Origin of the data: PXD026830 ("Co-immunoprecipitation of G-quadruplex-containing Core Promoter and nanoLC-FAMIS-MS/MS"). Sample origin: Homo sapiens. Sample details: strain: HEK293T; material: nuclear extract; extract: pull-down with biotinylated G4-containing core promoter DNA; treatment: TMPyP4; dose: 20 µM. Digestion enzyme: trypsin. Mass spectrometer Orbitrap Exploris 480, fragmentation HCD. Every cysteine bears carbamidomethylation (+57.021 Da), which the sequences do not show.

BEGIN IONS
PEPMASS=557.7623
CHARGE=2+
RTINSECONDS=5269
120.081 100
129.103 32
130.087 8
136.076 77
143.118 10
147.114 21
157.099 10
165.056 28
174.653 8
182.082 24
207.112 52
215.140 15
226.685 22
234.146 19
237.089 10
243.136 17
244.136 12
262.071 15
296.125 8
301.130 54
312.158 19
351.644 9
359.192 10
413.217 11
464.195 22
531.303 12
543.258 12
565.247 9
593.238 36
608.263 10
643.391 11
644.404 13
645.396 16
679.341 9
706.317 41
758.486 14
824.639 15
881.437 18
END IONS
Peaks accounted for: 136.08 (Y immonium), 182.08 (y1), 296.13 (y2), 301.13 (b2), 464.20 (b3), 543.26 (int(HYEL)), 593.24 (b4), 706.32 (b5)
Rank 1: YHYELLNY (confidence 0.99)
Modified residues: none; Elemental formula: C54H71N11O15; Precursor error: -2.7 ppm; Share of listed intensity explained: 33%; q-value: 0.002; Cleavage: one end was not made by the enzyme